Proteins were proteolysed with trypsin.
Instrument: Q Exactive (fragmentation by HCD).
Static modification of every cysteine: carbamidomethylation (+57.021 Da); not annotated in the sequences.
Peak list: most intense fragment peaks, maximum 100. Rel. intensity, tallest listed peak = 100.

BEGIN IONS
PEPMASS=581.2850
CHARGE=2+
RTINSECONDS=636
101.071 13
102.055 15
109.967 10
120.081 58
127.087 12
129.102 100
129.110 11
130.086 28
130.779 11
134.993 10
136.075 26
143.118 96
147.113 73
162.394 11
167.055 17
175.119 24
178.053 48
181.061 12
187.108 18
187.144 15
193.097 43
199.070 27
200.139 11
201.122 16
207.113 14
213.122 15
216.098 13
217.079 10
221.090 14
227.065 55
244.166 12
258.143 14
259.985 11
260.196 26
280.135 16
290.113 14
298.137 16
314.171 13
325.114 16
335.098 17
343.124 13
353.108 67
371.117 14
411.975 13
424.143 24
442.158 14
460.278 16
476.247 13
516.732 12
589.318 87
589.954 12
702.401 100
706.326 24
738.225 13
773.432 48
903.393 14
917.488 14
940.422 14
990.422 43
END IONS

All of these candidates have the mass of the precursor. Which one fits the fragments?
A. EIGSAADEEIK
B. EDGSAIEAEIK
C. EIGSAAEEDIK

EDGSAIEAEIK, listed as B.

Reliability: high, 99%
Assignments: 102.055 a1, 129.102 y1-H2O, 130.086 y1-NH3, 147.113 y1, 216.098 int GSA, 217.079 a2, 227.065 b2-H2O, 260.196 y2, 314.171 int AIE, 371.117 b4-H2O, 442.158 b5-H2O, 460.278 y4, 589.318 y5, 702.401 y6, 773.432 y7, 917.488 y9